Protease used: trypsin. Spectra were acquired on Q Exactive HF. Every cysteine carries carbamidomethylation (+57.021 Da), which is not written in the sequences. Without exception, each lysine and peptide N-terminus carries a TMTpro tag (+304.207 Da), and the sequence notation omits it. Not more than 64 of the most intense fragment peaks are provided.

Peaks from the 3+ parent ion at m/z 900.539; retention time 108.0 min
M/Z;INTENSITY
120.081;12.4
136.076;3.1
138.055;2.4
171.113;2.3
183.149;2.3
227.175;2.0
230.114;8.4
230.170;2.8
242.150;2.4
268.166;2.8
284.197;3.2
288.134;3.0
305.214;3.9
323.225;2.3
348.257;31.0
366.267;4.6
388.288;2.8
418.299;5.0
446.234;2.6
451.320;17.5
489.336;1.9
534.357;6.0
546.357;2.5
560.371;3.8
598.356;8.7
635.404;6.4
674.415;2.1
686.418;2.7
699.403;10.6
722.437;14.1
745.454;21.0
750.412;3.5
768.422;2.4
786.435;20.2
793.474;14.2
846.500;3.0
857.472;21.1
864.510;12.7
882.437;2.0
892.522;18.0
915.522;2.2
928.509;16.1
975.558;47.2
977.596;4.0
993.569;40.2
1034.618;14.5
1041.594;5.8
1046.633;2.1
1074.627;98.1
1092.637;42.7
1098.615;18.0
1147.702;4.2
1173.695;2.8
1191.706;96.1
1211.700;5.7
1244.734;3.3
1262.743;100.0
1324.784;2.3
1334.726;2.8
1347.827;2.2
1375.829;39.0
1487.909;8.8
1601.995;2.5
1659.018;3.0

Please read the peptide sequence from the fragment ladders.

Precursor at m/z 900.539 and 3+, hence neutral mass 2698.595 Da.

y series, reading in from the C-terminus, initial value water plus a proton (19.018):
y1 451.320: +432.302 = K(+304.21)
y2 598.356: +147.036 = M(+15.99)
y3 699.403: +101.047 = T
y4 786.435: +87.032 = S
y5 857.472: +71.037 = A
y6 928.509: +71.037 = A
y7 1041.594: +113.085 = L/I
y8 1098.615: +57.021 = G
y9 1211.700: +113.085 = L/I
y10 1324.784: +113.084 = L/I
Mass difference, last y ion to MH+: 1374.82 = unidentified residues

b series read N-terminus first; origin at a proton (1.007):
b1 418.299: +417.292 = L/I with the terminal +304.21
b2 489.336: +71.037 = A
b3 560.371: +71.035 = A
b5 745.454: +185.083 = a gap that fits A + N, or G + Q (order open)
b6 892.522: +147.068 = F
b7 993.569: +101.047 = T
b8 1092.637: +99.068 = V
b9 1191.706: +99.069 = V
b10 1262.743: +71.037 = A
b11 1375.829: +113.086 = L/I
b13 1601.995: +226.166 = perhaps L/I + L/I
b14 1659.018: +57.023 = G

Together the steps give LAA<gap 185.083>FTVVALLLGLAASTM[+15.9949]K, with each open stretch written as its mass. Each L may be isoleucine.

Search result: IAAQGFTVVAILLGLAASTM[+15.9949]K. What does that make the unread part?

QG weighs 185.080, for the gap of 185.083.
Whole peptide: calculated 2698.595 Da, measured 2698.595.

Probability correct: 0.99
Ions assigned:
120.081 → immonium F
171.113 → int VA
227.175 → int IL
230.114 → int AAS
242.150 → int GLA
284.197 → int VAI
305.214 → intact tag
418.299 → b1
451.320 → y1
489.336 → b2
534.357 → y2-CH4SO
560.371 → b3
598.356 → y2
635.404 → y3-CH4SO
699.403 → y3
722.437 → y4-CH4SO
745.454 → b5
768.422 → y4-H2O
786.435 → y4
793.474 → y5-CH4SO
857.472 → y5
864.510 → y6-CH4SO
892.522 → b6
928.509 → y6
975.558 → b7-H2O
977.596 → y7-CH4SO
993.569 → b7
1034.618 → y8-CH4SO
1041.594 → y7
1074.627 → b8-H2O
1092.637 → b8
1098.615 → y8
1147.702 → y9-CH4SO
1173.695 → b9-H2O
1191.706 → b9
1211.700 → y9
1244.734 → b10-H2O
1262.743 → b10
1324.784 → y10
1347.827 → a11
1375.829 → b11
1601.995 → b13
1659.018 → b14